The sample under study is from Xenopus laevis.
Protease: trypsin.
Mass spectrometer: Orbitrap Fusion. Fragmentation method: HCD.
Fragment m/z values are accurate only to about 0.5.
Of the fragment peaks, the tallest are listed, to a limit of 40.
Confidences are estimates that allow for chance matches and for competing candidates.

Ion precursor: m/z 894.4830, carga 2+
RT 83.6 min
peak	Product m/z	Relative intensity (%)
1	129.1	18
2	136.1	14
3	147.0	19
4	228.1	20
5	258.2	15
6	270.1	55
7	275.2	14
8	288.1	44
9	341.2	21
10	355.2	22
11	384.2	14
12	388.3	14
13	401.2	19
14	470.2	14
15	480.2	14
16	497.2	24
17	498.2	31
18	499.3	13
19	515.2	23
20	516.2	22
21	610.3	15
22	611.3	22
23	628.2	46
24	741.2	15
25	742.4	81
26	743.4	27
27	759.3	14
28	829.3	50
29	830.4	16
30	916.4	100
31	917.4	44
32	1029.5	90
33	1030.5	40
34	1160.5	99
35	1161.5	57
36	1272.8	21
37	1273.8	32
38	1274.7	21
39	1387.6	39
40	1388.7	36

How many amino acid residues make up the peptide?
A total of 16 residues.

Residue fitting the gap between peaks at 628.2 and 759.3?
Here the gap is 131.1, a match for methionine (M) with its residue mass of 131.0.

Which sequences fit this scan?
1) SSIINLMLSSPEQIQK (confident, 99%)

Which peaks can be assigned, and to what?
129.1 y1-H2O; 147.0 a2 or y1; 270.1 b3-H2O; 275.2 y2; 288.1 b3; 384.2 b4-NH3; 388.3 y3; 401.2 b4; 497.2 b5-H2O; 498.2 y4-H2O or b5-NH3; 515.2 b5; 516.2 y4; 610.3 b6-H2O; 611.3 b6-NH3; 628.2 b6; 741.2 b7-H2O; 742.4 y6; 743.4 y6 iso1; 759.3 b7; 829.3 y7; 830.4 y7 iso1; 916.4 y8; 917.4 y8 iso1; 1029.5 y9; 1030.5 y9 iso1; 1160.5 y10; 1161.5 y10 iso1; 1273.8 y11; 1274.7 y11 iso1; 1387.6 y12; 1388.7 y12 iso1